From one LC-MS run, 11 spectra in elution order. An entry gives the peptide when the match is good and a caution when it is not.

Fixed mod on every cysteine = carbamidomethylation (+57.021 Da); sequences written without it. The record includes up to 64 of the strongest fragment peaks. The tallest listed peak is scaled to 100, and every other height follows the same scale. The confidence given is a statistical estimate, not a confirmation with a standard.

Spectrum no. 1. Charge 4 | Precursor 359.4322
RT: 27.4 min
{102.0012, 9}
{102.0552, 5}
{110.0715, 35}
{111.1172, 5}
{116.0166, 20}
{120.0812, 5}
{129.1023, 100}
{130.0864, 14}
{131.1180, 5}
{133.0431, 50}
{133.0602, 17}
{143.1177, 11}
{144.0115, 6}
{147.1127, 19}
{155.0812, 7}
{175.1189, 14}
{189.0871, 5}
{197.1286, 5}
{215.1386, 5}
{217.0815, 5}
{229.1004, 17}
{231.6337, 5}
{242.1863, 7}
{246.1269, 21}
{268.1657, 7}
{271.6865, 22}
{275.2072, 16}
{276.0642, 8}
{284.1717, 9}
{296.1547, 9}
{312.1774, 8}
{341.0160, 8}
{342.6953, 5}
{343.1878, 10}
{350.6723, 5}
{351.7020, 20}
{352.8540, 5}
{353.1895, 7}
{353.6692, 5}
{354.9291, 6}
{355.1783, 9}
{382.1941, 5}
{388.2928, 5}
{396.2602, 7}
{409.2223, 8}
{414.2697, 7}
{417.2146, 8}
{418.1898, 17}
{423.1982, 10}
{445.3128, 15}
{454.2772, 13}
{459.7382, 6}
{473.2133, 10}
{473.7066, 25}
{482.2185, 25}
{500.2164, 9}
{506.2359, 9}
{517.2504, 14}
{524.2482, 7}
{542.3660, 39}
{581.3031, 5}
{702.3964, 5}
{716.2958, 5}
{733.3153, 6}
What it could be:
1. CLKDTDCPGIKK 99%
Modified residues: only the fixed ones
Peak labels:
| m/z | ion |
|---|---|
| 147.1127 | y1 |
| 275.2072 | y2 |
| 388.2928 | y3 |
| 445.3128 | y4 |
| 542.3660 | y5 |
| 271.6865 | y5^2+ |
| 702.3964 | y6 |
| 351.7020 | y6^2+ |
| 459.7382 | y8^2+ |
| 581.3031 | y10^2+ |
| 517.2504 | b4 |
| 733.3153 | b6 |
| 129.1023 | y1-18 |
| 130.0864 | y1-17 |
| 343.1878 | y6-17^2+ |
| 500.2164 | b4-17 |
| 716.2958 | b6-17 |
| 133.0431 | a1 |
| 246.1269 | a2 |
| 354.9291 | p-18^4+ |
| 355.1783 | p-17^4+ |
| 268.1657 | int(PGI) |
| 396.2602 | int(PGIK) |

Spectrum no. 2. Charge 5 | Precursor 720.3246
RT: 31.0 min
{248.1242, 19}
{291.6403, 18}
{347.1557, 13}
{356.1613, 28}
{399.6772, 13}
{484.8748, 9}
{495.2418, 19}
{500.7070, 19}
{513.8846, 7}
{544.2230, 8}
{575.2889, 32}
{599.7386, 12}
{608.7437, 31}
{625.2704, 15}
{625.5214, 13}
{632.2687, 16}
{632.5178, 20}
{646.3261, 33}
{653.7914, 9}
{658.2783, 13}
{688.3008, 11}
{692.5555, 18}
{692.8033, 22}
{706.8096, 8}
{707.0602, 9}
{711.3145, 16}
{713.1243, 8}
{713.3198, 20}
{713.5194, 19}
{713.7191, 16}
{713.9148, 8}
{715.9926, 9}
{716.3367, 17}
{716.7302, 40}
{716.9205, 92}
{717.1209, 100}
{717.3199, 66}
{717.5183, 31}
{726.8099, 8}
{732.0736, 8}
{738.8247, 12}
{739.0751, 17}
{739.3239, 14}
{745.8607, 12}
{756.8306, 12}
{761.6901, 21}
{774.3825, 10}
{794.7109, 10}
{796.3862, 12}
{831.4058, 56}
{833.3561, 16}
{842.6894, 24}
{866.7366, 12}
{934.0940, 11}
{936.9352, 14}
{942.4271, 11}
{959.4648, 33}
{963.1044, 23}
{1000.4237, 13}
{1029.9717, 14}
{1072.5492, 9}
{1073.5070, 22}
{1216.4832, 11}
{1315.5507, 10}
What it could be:
1. RGSGHSESSDSEVHSWGSHTHSGHIQGQAGSQQR 99%
Modified residues: none
Peak labels:
| m/z | ion |
|---|---|
| 575.2889 | y5 |
| 646.3261 | y6 |
| 774.3825 | y7 |
| 831.4058 | y8 |
| 959.4648 | y9 |
| 1072.5492 | y10 |
| 745.8607 | y14^2+ |
| 796.3862 | y15^2+ |
| 936.9352 | y18^2+ |
| 1073.5070 | y20^2+ |
| 761.6901 | y21^3+ |
| 794.7109 | y22^3+ |
| 866.7366 | y24^3+ |
| 934.0940 | y26^3+ |
| 963.1044 | y27^3+ |
| 495.2418 | b5 |
| 248.1242 | b5^2+ |
| 291.6403 | b6^2+ |
| 711.3145 | b7 |
| 356.1613 | b7^2+ |
| 399.6772 | b8^2+ |
| 500.7070 | b10^2+ |
| 544.2230 | b11^2+ |
| 1216.4832 | b12 |
| 608.7437 | b12^2+ |
| 1315.5507 | b13 |
| 658.2783 | b13^2+ |
| 726.8099 | b14^2+ |
| 484.8748 | b14^3+ |
| 513.8846 | b15^3+ |
| 842.6894 | b24^3+ |
| 347.1557 | b7-18^2+ |
| 599.7386 | b12-18^2+ |
| 716.9205 | p-17^5+ |
| 717.1209 | p-17^5+ isotope |
| 717.3199 | p-17^5+ 2nd isotope |
| 717.5183 | p-17^5+ 3rd isotope |

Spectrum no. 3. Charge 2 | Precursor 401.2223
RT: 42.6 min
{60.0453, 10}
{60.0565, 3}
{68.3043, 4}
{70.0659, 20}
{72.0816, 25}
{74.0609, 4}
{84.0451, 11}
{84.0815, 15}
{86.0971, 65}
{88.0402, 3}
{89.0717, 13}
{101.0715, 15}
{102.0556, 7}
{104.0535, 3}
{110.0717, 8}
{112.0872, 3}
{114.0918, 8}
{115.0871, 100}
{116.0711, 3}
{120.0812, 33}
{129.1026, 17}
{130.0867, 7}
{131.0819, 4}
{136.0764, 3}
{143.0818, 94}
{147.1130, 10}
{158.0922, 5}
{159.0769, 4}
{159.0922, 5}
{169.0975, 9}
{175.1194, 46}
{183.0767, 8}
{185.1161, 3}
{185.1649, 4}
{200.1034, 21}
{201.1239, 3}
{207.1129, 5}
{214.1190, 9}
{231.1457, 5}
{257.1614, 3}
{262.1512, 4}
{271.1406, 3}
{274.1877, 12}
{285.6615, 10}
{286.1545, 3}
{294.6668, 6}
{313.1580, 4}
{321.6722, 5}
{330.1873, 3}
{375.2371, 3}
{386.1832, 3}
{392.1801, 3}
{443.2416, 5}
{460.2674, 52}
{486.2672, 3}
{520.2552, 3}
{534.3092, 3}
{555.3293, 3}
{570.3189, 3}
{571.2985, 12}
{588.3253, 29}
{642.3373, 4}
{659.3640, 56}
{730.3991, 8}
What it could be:
1. AAAQWVR 99%
Modified residues: none
Peak labels:
| m/z | ion |
|---|---|
| 175.1194 | y1 |
| 274.1877 | y2 |
| 460.2674 | y3 |
| 588.3253 | y4 |
| 294.6668 | y4^2+ |
| 659.3640 | y5 |
| 330.1873 | y5^2+ |
| 730.3991 | y6 |
| 143.0818 | b2 |
| 214.1190 | b3 |
| 158.0922 | y1-17 |
| 257.1614 | y2-17 |
| 443.2416 | y3-17 |
| 570.3189 | y4-18 |
| 571.2985 | y4-17 |
| 286.1545 | y4-17^2+ |
| 642.3373 | y5-17 |
| 321.6722 | y5-17^2+ |
| 115.0871 | a2 |
| 200.1034 | int(AQ) |
| 271.1406 | int(AAQ) |
| 386.1832 | int(AQW) |
| 72.0816 | immonium V |
| 84.0451 | immonium Q-17 |
| 101.0715 | immonium Q |
| 112.0872 | immonium R-17 |
| 159.0922 | immonium W |

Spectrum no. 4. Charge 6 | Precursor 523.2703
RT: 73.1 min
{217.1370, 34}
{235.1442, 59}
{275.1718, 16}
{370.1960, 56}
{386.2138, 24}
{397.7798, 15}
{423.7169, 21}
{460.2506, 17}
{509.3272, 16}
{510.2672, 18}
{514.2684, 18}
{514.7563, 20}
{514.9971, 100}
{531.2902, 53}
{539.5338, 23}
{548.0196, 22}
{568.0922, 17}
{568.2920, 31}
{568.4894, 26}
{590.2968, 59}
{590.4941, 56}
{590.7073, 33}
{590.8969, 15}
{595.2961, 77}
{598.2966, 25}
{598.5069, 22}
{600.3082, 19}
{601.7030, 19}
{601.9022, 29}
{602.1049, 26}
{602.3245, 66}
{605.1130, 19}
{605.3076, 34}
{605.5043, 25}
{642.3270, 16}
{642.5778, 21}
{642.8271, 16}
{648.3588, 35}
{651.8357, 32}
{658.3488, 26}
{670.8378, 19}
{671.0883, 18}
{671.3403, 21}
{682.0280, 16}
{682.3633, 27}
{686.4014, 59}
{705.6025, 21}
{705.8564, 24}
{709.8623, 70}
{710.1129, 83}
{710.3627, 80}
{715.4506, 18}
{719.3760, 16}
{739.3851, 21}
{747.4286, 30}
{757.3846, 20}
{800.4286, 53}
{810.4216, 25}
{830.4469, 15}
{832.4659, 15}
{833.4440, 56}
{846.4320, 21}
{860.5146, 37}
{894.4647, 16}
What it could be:
1. LGQGVNHAADQAGKEVEKLGQGAHHAAGQAGK 90%
Modified residues: none
Peak labels:
| m/z | ion |
|---|---|
| 275.1718 | y3 |
| 460.2506 | y5 |
| 531.2902 | y6 |
| 602.3245 | y7 |
| 739.3851 | y8 |
| 370.1960 | y8^2+ |
| 595.2961 | y13^2+ |
| 651.8357 | y14^2+ |
| 894.4647 | y18^2+ |
| 658.3488 | y20^3+ |
| 682.0280 | y21^3+ |
| 810.4216 | y25^3+ |
| 514.2684 | y6-17 |
| 682.3633 | y21^3+ isotope |

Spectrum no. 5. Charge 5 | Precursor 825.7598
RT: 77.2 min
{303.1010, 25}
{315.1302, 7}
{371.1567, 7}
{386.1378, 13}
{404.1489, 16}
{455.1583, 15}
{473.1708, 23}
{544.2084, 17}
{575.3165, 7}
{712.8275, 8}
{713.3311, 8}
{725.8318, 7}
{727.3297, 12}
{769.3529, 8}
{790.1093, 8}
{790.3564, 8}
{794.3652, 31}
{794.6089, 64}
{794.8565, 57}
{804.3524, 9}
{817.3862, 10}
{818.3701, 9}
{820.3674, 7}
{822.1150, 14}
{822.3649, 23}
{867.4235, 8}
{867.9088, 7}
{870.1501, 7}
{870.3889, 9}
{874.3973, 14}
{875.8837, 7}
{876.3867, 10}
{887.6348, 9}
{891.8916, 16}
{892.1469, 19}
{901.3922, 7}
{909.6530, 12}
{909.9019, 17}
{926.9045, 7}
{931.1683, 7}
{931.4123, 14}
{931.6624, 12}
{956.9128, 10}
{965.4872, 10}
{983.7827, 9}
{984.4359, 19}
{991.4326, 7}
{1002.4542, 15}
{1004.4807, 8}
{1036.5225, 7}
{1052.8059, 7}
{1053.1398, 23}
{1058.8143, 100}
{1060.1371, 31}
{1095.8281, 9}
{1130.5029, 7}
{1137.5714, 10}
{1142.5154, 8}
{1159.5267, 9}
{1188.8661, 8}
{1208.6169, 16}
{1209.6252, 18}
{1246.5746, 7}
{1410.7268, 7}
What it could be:
1. [+42.0106]-METSASSSQPQDNSQVHRETEDVDYGETDFHKQDGK 60%
Peak labels:
| m/z | ion |
|---|---|
| 575.3165 | y5 |
| 712.8275 | y12^2+ |
| 983.7827 | y25^3+ |
| 1058.8143 | y27^3+ |
| 1130.5029 | y29^3+ |
| 1159.5267 | y30^3+ |
| 303.1010 | b2 |
| 404.1489 | b3 |
| 386.1378 | b3-18 |
| 473.1708 | b4-18 |
| 544.2084 | b5-18 |
| 822.3649 | p-17^5+ |
| 713.3311 | y12^2+ isotope |

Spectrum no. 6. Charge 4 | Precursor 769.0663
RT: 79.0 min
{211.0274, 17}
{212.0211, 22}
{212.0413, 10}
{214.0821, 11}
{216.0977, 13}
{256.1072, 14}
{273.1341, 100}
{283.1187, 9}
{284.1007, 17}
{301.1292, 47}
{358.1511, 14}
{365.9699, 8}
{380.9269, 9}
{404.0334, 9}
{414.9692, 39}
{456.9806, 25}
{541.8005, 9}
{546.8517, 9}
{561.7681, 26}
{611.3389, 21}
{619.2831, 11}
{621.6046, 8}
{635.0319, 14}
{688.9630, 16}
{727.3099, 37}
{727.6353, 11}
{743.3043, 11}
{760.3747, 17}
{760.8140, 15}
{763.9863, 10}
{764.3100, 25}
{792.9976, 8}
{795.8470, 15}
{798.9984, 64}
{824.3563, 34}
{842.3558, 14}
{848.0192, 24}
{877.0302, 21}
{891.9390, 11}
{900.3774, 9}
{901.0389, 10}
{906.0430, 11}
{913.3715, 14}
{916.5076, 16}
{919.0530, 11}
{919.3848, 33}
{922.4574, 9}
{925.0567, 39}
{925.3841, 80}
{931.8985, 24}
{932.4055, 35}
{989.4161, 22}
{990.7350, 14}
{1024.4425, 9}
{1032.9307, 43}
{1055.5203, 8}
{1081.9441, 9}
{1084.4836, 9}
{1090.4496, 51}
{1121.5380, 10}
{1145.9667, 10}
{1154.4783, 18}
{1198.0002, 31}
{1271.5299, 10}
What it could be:
1. NWGSSFSQDSDSQGHSEDSERWSGSASR 99%
Modified residues: none
Peak labels:
| m/z | ion |
|---|---|
| 561.7681 | y10^2+ |
| 619.2831 | y11^2+ |
| 727.3099 | y13^2+ |
| 795.8470 | y14^2+ |
| 824.3563 | y15^2+ |
| 931.8985 | y17^2+ |
| 621.6046 | y17^3+ |
| 989.4161 | y18^2+ |
| 1032.9307 | y19^2+ |
| 688.9630 | y19^3+ |
| 1090.4496 | y20^2+ |
| 1154.4783 | y21^2+ |
| 1198.0002 | y22^2+ |
| 798.9984 | y22^3+ |
| 1271.5299 | y23^2+ |
| 848.0192 | y23^3+ |
| 877.0302 | y24^3+ |
| 906.0430 | y25^3+ |
| 925.0567 | y26^3+ |
| 301.1292 | b2 |
| 358.1511 | b3 |
| 1081.9441 | y20-17^2+ |
| 1145.9667 | y21-17^2+ |
| 283.1187 | b2-18 |
| 284.1007 | b2-17 |
| 273.1341 | a2 |
| 216.0977 | int(SQ) |
| 925.3841 | y26^3+ isotope |
| 932.4055 | y17^2+ isotope |

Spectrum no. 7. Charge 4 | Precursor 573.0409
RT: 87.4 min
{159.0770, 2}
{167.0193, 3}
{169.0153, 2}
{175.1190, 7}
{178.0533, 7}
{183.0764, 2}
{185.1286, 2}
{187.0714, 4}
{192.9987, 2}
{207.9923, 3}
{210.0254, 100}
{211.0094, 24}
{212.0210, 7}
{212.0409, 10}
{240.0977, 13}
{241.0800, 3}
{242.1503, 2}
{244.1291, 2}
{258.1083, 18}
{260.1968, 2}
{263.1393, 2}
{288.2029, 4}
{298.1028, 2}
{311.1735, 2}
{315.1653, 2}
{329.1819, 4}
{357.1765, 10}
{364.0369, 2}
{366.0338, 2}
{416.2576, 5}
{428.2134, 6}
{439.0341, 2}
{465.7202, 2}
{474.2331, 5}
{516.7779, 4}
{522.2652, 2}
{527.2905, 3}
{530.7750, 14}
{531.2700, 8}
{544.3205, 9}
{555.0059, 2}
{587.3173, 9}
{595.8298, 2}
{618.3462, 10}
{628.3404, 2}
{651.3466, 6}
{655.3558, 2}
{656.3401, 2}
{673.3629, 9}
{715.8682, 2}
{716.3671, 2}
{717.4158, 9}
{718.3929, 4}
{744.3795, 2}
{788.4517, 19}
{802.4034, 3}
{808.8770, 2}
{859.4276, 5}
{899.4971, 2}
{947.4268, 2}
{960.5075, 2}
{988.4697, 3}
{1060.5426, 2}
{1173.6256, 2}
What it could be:
1. KFREEEQLLQEGEEQQLR 99%
Modified residues: none
Peak labels:
| m/z | ion |
|---|---|
| 175.1190 | y1 |
| 288.2029 | y2 |
| 416.2576 | y3 |
| 544.3205 | y4 |
| 673.3629 | y5 |
| 802.4034 | y6 |
| 859.4276 | y7 |
| 988.4697 | y8 |
| 474.2331 | b7^2+ |
| 1060.5426 | b8 |
| 530.7750 | b8^2+ |
| 1173.6256 | b9 |
| 587.3173 | b9^2+ |
| 651.3466 | b10^2+ |
| 715.8682 | b11^2+ |
| 744.3795 | b12^2+ |
| 527.2905 | y4-17 |
| 655.3558 | y5-18 |
| 656.3401 | y5-17 |
| 465.7202 | b7-17^2+ |
| 522.2652 | b8-17^2+ |
| 428.2134 | int(LQEG) |
| 716.3671 | b11^2+ isotope |

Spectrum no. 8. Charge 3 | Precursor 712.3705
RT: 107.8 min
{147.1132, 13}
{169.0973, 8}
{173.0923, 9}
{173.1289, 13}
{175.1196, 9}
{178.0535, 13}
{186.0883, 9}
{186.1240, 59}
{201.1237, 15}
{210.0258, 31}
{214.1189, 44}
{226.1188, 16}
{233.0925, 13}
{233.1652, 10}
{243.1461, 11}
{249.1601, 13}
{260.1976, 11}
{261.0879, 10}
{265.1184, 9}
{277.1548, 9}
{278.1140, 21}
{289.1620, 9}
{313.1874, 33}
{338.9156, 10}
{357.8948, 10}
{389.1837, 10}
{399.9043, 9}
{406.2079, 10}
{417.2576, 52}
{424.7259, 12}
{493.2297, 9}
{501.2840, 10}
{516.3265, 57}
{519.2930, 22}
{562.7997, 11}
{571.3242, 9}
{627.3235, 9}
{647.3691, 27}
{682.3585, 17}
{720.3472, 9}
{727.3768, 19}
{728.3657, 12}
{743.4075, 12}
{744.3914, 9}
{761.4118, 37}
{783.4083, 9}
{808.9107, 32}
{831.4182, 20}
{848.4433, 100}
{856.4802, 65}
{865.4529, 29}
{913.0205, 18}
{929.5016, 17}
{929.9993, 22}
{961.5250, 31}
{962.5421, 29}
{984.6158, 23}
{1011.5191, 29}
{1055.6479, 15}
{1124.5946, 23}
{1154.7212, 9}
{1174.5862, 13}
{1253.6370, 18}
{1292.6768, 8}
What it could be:
1. YNKLYTVEYLSNMVGGRK 99%
Modified residues: none
Peak labels:
| m/z | ion |
|---|---|
| 147.1132 | y1 |
| 417.2576 | y4 |
| 516.3265 | y5 |
| 647.3691 | y6 |
| 761.4118 | y7 |
| 848.4433 | y8 |
| 424.7259 | y8^2+ |
| 961.5250 | y9 |
| 1124.5946 | y10 |
| 562.7997 | y10^2+ |
| 1253.6370 | y11 |
| 627.3235 | y11^2+ |
| 727.3768 | y13^2+ |
| 808.9107 | y14^2+ |
| 865.4529 | y15^2+ |
| 929.5016 | y16^2+ |
| 278.1140 | b2 |
| 406.2079 | b3 |
| 519.2930 | b4 |
| 682.3585 | b5 |
| 783.4083 | b6 |
| 1011.5191 | b8 |
| 1174.5862 | b9 |
| 744.3914 | y7-17 |
| 831.4182 | y8-17 |
| 261.0879 | b2-17 |
| 389.1837 | b3-17 |
| 501.2840 | b4-18 |
| 173.1289 | int(TV-28) |
| 201.1237 | int(TV) |
| 243.1461 | int(NK) |
| 249.1601 | int(LY-28) |
| 265.1184 | int(YT) |
| 277.1548 | int(LY) |
| 493.2297 | int(YTVE) |
| 929.9993 | y16^2+ isotope |
Probable second peptide in the scan: NVVLPTETEVAPAKDVTLLK [z=3] - b2 214.1189, y2 260.1976, b3 313.1874, y9 984.6158, y10 1055.6479, y11 1154.7212

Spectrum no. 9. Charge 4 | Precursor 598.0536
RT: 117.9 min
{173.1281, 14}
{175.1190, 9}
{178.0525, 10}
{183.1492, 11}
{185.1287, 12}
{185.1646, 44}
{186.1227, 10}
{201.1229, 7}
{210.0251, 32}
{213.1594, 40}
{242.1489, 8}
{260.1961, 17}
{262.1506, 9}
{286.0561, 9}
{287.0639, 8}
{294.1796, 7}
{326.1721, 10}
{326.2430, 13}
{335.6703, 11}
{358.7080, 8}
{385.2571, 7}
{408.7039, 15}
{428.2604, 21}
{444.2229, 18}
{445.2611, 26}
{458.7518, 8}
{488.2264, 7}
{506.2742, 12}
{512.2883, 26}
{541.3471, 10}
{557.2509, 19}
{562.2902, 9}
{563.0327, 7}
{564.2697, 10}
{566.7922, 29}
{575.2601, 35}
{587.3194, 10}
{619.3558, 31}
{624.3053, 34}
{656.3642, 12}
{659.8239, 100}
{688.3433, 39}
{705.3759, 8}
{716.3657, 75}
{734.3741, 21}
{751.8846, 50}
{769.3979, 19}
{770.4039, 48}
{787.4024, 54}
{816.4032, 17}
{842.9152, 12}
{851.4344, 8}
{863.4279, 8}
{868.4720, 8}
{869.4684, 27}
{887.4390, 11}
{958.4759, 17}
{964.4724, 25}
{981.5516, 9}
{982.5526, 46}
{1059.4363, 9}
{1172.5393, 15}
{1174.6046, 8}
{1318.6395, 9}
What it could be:
1. KQCASLQAAIADAEQRGEMALK 99%
Modified residues: only the fixed ones
Peak labels:
| m/z | ion |
|---|---|
| 260.1961 | y2 |
| 566.7922 | y10^2+ |
| 624.3053 | y11^2+ |
| 1318.6395 | y12 |
| 659.8239 | y12^2+ |
| 716.3657 | y13^2+ |
| 751.8846 | y14^2+ |
| 787.4024 | y15^2+ |
| 851.4344 | y16^2+ |
| 488.2264 | b4 |
| 575.2601 | b5 |
| 688.3433 | b6 |
| 816.4032 | b7 |
| 408.7039 | b7^2+ |
| 887.4390 | b8 |
| 444.2229 | b8^2+ |
| 958.4759 | b9 |
| 964.4724 | b18^2+ |
| 842.9152 | y16-17^2+ |
| 557.2509 | b5-18 |
| 335.6703 | b6-18^2+ |
| 173.1281 | int(SL-28) |
| 185.1287 | int(AI) |
| 201.1229 | int(SL) |
| 242.1489 | int(LQ) |

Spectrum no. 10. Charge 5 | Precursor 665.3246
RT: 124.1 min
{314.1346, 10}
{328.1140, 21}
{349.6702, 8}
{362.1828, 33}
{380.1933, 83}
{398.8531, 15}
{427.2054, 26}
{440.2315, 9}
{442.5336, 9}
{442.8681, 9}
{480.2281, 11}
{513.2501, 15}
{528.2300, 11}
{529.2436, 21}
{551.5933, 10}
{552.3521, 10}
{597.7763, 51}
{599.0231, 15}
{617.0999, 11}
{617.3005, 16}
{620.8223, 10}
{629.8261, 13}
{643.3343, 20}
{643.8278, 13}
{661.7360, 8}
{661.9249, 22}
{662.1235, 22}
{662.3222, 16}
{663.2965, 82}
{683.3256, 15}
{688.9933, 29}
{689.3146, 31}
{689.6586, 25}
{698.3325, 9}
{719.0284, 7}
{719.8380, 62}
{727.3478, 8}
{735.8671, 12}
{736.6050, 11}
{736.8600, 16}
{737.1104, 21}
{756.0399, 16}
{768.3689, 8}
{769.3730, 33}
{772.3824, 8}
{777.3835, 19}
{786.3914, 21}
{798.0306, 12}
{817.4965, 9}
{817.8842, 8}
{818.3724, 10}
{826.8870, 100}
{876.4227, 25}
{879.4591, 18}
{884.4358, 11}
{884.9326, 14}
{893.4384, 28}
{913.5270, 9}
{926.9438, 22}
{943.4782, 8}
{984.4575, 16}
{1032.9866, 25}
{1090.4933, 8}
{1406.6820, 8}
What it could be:
1. ELHPVLKNPDDPDTVDVIMHMLDRDHDR 99%
Modified residues: none
Peak labels:
| m/z | ion |
|---|---|
| 427.2054 | y3 |
| 698.3325 | y5 |
| 349.6702 | y5^2+ |
| 529.2436 | y8^2+ |
| 597.7763 | y9^2+ |
| 398.8531 | y9^3+ |
| 663.2965 | y10^2+ |
| 442.5336 | y10^3+ |
| 719.8380 | y11^2+ |
| 480.2281 | y11^3+ |
| 769.3730 | y12^2+ |
| 513.2501 | y12^3+ |
| 826.8870 | y13^2+ |
| 551.5933 | y13^3+ |
| 876.4227 | y14^2+ |
| 926.9438 | y15^2+ |
| 984.4575 | y16^2+ |
| 1032.9866 | y17^2+ |
| 688.9933 | y17^3+ |
| 1090.4933 | y18^2+ |
| 798.0306 | y20^3+ |
| 380.1933 | b3 |
| 817.4965 | b7 |
| 629.8261 | b11^2+ |
| 735.8671 | b13^2+ |
| 786.3914 | b14^2+ |
| 893.4384 | b16^2+ |
| 756.0399 | b20^3+ |
| 817.8842 | y13-18^2+ |
| 818.3724 | y13-17^2+ |
| 362.1828 | b3-18 |
| 913.5270 | b8-18 |
| 620.8223 | b11-18^2+ |
| 777.3835 | b14-18^2+ |
| 884.4358 | b16-18^2+ |
| 884.9326 | b16-17^2+ |
| 661.9249 | p-17^5+ |
| 314.1346 | int(PDT) |
| 328.1140 | int(PDD) |
| 528.2300 | int(PDTVD) |
| 552.3521 | int(PVLKN) |
| 442.8681 | y10^3+ isotope |
| 662.1235 | p-17^5+ isotope |
| 662.3222 | p-17^5+ 2nd isotope |

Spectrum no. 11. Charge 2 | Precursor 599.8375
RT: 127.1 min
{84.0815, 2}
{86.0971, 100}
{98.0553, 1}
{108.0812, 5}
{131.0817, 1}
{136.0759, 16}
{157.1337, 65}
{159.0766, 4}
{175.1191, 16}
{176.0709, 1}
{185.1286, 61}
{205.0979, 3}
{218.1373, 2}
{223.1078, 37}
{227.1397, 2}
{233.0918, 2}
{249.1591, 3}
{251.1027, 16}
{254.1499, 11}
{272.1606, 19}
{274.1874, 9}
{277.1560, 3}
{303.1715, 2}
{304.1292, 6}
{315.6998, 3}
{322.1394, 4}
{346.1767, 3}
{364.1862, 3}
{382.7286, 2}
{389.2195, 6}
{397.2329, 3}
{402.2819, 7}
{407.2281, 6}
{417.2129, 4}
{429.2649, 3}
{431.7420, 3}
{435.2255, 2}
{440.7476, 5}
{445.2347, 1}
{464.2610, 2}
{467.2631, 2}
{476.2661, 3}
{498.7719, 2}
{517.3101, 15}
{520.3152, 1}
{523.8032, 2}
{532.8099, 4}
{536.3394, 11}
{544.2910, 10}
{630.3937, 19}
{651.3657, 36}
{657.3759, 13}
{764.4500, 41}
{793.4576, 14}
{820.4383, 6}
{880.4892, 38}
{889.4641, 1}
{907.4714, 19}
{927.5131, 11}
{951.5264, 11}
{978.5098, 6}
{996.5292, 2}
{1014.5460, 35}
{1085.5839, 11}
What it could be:
1. LASVRREDPR 95%
Modified residues: none
Peak labels:
| m/z | ion |
|---|---|
| 175.1191 | y1 |
| 1014.5460 | y8 |
| 1085.5839 | y9 |
| 185.1286 | b2 |
| 272.1606 | b3 |
| 996.5292 | y8-18 |
| 498.7719 | y8-18^2+ |
| 254.1499 | b3-18 |
| 157.1337 | a2 |
| 131.0817 | int(AS-28) |
| 159.0766 | int(AS) |
| 86.0971 | immonium L/I |

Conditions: The sample was obtained from Homo sapiens. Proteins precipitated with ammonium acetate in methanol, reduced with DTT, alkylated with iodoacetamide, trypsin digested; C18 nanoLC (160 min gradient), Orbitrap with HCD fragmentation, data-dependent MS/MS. Sample details: material: reconstructed human epidermis. Protein digestion was performed with trypsin. For these measurements the instrument was Q Exactive HF.